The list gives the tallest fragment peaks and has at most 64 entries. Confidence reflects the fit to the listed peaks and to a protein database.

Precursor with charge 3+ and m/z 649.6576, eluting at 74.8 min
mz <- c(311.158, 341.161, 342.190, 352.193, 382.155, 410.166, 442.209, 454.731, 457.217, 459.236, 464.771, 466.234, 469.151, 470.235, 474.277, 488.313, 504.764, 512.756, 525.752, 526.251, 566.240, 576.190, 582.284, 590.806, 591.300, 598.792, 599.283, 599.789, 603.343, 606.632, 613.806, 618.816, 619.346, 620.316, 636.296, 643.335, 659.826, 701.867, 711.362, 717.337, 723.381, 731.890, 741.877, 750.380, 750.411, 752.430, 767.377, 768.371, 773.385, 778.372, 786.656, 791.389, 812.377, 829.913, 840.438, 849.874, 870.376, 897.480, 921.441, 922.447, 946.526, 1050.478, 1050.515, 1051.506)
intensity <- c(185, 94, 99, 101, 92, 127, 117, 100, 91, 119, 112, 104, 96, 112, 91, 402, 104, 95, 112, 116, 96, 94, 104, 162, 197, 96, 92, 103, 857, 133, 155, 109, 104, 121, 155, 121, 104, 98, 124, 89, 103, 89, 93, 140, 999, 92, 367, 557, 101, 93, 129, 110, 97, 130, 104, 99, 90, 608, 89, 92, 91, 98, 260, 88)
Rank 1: ITHNPFGPGQ(+0.98)FFDLSIR
Estimated confidence: 75%
Not ruled out: ITHN(+0.98)PFGPGQFFDLSIR, 10%; ITHNPFGPGQFFDLSIR at M+1, 5%
Source protein: Galectin-4 (LGALS4, P56470); Neutral mass: 1945.951 Da
Marked peaks (first sequence):
mz,ion
750.411,y6
603.343,y5
897.480,y7
488.313,y4
767.377,b7
1050.515,b10
590.806,y10²⁺
410.166,int. FFD
526.251,b10²⁺ M+1
525.752,b10²⁺
466.234,b4
504.764,y8-H2O²⁺
582.284,y10-NH3²⁺
599.789,b11²⁺ M+1
352.193,b3
778.372,b14-NH3²⁺
599.283,b11²⁺
922.447,b9 M+1
921.441,b9

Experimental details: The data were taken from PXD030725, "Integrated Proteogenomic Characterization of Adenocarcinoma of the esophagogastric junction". This one is from Homo sapiens. The sample: material: esophagogastric junction tissue. Proteolysis: trypsin. Measurements were performed with autoflex as the instrument.